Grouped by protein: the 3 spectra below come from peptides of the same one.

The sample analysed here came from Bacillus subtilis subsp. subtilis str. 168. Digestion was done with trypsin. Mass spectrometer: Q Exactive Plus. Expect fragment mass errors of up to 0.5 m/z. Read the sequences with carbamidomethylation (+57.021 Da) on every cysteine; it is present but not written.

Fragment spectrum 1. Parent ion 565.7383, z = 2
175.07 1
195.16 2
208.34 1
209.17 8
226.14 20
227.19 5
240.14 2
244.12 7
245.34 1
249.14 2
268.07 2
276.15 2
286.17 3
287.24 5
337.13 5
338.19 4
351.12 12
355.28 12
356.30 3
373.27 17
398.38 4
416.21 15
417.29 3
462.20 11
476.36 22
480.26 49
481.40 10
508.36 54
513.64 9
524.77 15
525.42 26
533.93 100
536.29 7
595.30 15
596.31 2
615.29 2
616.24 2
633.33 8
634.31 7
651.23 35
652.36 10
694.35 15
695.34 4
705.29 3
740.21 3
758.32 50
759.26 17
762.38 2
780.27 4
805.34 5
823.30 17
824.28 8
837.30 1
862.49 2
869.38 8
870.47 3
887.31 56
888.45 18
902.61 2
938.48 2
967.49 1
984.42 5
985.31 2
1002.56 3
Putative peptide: DKEYDEGM(ox)K
Posterior probability: 99%
Assigned peaks:
226.14,b2-H2O
244.12,b2
276.15,y2-H2O
351.12,y3
355.28,b3-H2O
373.27,b3
462.20,y4-H2O
480.26,y4
481.40,y4+i
508.36,y8^2
536.29,b4
595.30,y5
596.31,y5+i
633.33,b5-H2O
651.23,b5
652.36,b5+i
740.21,y6-H2O
758.32,y6
759.26,y6+i
762.38,b6-H2O
780.27,b6
837.30,b7
869.38,y7-H2O
870.47,y7-H2O+i
887.31,y7
888.45,y7+i
984.42,b8
985.31,b8+i

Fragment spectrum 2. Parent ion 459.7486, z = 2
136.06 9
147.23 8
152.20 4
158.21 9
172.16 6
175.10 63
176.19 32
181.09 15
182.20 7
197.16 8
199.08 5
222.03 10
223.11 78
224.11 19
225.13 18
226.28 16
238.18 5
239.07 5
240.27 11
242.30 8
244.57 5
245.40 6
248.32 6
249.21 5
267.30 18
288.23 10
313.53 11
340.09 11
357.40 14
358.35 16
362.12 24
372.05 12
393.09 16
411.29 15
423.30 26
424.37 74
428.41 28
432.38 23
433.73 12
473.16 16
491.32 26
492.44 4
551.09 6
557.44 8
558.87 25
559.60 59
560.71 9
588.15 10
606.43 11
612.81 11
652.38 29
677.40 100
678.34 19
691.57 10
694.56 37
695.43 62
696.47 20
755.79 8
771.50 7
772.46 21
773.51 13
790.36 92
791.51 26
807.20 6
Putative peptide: KLADETNK
Posterior probability: 99%
Assigned peaks:
147.23,y1
242.30,b2
313.53,b3
362.12,y3
411.29,b4-NH3
428.41,b4
491.32,y4
492.44,y4+i
557.44,b5
606.43,y5
677.40,y6
678.34,y6+i
772.46,b7
773.51,b7+i
790.36,y7
791.51,y7+i

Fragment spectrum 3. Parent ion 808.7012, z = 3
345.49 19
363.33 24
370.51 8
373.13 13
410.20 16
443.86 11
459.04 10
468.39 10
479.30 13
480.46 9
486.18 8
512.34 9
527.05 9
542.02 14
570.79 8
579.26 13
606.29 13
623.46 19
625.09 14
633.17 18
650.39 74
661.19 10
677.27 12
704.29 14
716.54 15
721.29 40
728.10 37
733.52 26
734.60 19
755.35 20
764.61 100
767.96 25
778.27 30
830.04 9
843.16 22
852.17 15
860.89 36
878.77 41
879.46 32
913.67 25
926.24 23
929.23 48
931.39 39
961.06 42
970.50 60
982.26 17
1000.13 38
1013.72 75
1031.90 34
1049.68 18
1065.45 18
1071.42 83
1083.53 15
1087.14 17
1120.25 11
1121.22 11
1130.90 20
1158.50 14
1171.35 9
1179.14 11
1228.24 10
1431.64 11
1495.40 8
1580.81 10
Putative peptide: (pyro)-QISSSSEQVAASSEELSASAEESK
Posterior probability: 99%
Assigned peaks:
363.33,y3
486.18,b5
570.79,b12-H2O^2
623.46,b13^2
650.39,y6
677.27,y13^2
721.29,y7
878.77,b18-H2O^2
926.24,y18^2
929.23,b9
931.39,b19^2
961.06,y19-H2O^2
1013.72,y20^2
1031.90,b21^2
1071.42,b11
1087.14,b22-H2O^2
1158.50,b12

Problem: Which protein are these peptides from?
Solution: Putative methyl-accepting chemotaxis protein YoaH (yoaH, C0SP89).

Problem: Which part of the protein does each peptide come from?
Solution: DKEYDEGMK (71-79), QISSSSEQVAASSEELSASAEESK (257-280), KLADETNK (421-428).

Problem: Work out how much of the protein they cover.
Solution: 7% (41 of 561 residues).